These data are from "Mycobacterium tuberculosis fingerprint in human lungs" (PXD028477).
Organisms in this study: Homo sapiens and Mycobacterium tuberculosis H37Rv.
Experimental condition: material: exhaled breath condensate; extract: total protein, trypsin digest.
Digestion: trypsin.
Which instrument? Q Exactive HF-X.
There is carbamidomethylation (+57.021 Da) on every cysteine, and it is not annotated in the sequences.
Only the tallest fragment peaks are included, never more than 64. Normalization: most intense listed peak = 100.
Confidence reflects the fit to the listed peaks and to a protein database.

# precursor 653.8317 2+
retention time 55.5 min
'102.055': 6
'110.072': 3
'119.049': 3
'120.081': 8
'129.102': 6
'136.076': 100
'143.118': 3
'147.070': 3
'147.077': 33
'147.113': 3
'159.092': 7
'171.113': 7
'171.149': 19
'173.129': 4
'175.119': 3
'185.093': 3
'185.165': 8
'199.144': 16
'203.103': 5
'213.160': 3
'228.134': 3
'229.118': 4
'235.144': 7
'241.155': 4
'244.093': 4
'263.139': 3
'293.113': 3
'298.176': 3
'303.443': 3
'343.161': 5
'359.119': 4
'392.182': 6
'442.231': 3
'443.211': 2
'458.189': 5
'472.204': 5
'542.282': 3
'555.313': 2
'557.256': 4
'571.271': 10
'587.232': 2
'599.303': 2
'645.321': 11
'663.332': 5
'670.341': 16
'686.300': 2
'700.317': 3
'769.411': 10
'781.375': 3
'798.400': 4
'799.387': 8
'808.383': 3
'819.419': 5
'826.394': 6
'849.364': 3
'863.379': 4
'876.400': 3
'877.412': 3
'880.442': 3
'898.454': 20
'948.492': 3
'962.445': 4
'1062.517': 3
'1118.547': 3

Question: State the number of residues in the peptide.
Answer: Length: 13 residues.

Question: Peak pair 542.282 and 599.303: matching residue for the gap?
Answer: The peaks are 57.021 apart, matching glycine (G) with residue mass 57.021.

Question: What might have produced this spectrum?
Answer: {"VVLDDGAVEYVAG": 0.99}

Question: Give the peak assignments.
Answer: E immonium 102.055; Y immonium 136.076; int. AV-CO 143.118; y2 147.077; int. AV 171.113; a2 171.149; int. VL-CO 185.165; b2 199.144; int. VL 213.160; y3-H2O 228.134; int. LD 229.118; int. YV-CO 235.144; int. DGA 244.093; int. YV 263.139; int. EY 293.113; int. DGAV 343.161; int. DDGA 359.119; int. VEY 392.182; int. VLDD 443.211; b5 542.282; b6 599.303; prec-NH3^2 645.321; b7 670.341; b8 769.411; b9-H2O 880.442; b9 898.454

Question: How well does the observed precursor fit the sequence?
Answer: The error is +2.8 ppm relative to the theoretical m/z of 653.8299.

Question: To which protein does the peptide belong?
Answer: 3-hydroxyacyl-thioester dehydratase Y (htdY, I6YBZ8, Mycobacterium tuberculosis), residues 278 to 290.

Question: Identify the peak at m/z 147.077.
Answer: Ion: y2. m/z: 147.077. Corresponds to the last 2 residues (AG), charge 1+.

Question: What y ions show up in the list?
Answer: y2.